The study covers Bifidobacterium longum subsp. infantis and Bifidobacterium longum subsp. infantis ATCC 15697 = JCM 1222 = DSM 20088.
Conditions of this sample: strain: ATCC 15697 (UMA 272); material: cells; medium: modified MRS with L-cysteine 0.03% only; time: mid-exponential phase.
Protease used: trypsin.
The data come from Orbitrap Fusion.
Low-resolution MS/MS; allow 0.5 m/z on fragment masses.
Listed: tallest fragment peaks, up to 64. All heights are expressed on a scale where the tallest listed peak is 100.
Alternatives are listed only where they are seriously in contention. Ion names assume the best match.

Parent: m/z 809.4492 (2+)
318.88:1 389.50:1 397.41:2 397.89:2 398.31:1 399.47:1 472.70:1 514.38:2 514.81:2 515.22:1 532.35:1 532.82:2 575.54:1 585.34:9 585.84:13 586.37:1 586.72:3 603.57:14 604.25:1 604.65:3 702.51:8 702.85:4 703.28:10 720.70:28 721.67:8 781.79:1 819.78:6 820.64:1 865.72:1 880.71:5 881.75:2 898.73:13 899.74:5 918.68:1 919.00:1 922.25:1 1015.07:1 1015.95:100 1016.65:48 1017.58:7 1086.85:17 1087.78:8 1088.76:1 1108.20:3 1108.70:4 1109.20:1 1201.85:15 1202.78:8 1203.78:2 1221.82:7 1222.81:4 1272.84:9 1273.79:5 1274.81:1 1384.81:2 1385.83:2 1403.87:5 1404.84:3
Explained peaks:
720.70 y6
819.78 y7
1015.95 y9
1086.85 y10
1201.85 y11
1272.84 y12
1403.87 y13
603.57 b6
898.73 b9
1108.70 b11
1221.82 b12
1384.81 b13
585.34 b6-H2O
880.71 b9-H2O
702.51 y13^2+ or y6-H2O
721.67 y6 isotope
820.64 y7 isotope
881.75 b9-H2O isotope
899.74 b9 isotope
1087.78 y10 isotope
1202.78 y11 isotope
1222.81 b12 isotope
1273.79 y12 isotope
1404.84 y13 isotope
Rank 1: TIMADAPVVPLIYSK
Certainty: 0.99
Also possible: -
Theoretical neutral mass: 1616.8848 Da | Mass error: -0.6 ppm | Explained intensity: 69% | Cleavages seen: 10 of 14 | Taxon: Bifidobacterium longum